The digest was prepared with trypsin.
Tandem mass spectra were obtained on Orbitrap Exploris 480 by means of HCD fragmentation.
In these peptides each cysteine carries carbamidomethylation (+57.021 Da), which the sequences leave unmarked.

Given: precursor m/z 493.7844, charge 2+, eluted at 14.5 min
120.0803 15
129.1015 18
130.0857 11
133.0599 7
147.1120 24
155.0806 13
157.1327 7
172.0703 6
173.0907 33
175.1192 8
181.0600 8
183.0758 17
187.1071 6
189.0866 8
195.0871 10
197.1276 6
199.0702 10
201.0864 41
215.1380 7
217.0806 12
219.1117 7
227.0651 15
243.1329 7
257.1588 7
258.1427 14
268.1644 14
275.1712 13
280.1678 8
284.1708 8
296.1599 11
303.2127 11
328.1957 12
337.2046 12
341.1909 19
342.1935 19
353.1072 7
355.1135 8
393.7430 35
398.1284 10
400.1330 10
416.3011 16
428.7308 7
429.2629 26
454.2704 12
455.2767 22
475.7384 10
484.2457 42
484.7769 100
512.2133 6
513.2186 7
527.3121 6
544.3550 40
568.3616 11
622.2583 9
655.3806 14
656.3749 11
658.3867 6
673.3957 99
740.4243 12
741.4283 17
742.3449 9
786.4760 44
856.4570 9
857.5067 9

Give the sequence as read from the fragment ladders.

For precursor m/z 493.7844 and charge 2+: neutral mass 985.554 Da.

Starting from water plus a proton (19.018), the y series reads from the C-terminus:
y1 147.1120: +128.0942 = K
y2 303.2127: +156.1007 = R
y3 416.3011: +113.0884 = L/I
y4 544.3550: +128.0539 = Q
y5 673.3957: +129.0407 = E
y6 786.4760: +113.0803 = L/I
y7 857.5067: +71.0307 = A
From the last y ion to the whole peptide (MH+): 129.05 = E

Record: peptide EAIEQLRK, matched; mass 985.556 Da, calculated. The mass differences alone cannot distinguish L from I.

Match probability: 99%
Peak labels:
- 484.7769: parent-H2O++
- 673.3957: y5
- 786.4760: y6
- 201.0864: b2
- 544.3550: y4
- 393.7430: y6++
- 173.0907: a2
- 429.2629: y7++
- 147.1120: y1
- 129.1015: y1-H2O
- 183.0758: b2-H2O
- 416.3011: y3
- 655.3806: y5-H2O
- 337.2046: y5++
- 328.1957: y5-H2O++
- 656.3749: y5-NH3
- 303.2127: y2
- 296.1599: b3-H2O
- 130.0857: y1-NH3
- 857.5067: y7
- 215.1380: int(IE-CO)
- 243.1329: int(IE)